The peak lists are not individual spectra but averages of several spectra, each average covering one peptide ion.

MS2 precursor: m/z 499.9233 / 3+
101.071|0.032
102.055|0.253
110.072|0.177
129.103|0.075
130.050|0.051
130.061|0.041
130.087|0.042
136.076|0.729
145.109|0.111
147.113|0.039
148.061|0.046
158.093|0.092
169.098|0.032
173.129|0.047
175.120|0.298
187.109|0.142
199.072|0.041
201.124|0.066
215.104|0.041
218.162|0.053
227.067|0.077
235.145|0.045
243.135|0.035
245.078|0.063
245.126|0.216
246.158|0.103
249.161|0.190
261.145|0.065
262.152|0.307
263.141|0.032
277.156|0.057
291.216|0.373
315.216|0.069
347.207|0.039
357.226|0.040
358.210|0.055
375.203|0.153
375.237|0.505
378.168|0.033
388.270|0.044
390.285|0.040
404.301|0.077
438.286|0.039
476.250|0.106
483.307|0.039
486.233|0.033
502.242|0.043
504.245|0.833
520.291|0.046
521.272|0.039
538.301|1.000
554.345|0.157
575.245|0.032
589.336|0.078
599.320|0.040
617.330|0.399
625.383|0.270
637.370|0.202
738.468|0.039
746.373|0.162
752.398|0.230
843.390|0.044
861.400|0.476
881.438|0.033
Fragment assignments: 538.301 y4 | 504.245 b3 | 136.076 immonium Y | 375.237 y3 | 861.400 b6 | 617.330 b4 | 262.152 y2 | 175.120 y1 | 102.055 immonium E | 752.398 y6 | 245.126 y2-NH3 | 637.370 y5 | 249.161 internal YI-CO | 746.373 b5 | 375.203 b2 | 187.109 internal DV-CO | 145.109 whole tag | 476.250 a3 | 246.158 b1 | 158.093 y1-NH3 | 589.336 a4 | 227.067 internal ED-H2O | 201.124 internal IS | 245.078 internal ED | 277.156 internal YI | 358.210 y3-NH3 | 218.162 a1 | 173.129 internal IS-CO | 520.291 y4-H2O | 235.145 internal VY-CO | 843.390 b6-H2O | 215.104 internal DV | 599.320 b4-H2O | 357.226 y3-H2O | 347.207 a2 | 521.272 y4-NH3 | 243.135 internal EL | 881.438 y7 | 486.233 b3-H2O | 378.168 internal DVY | 263.141 internal VY
Top candidate: [+144.1021]-TEELEDVYISR
Probability correct: 99%
Elemental formula: C62[13C]3H104N15[15N]O24; Explained intensity: 80%; Species: Plasmodium falciparum; Order not fixed by the main ion series: none

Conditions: Sampled organism(s): Plasmodium falciparum. The fragments were produced by HCD.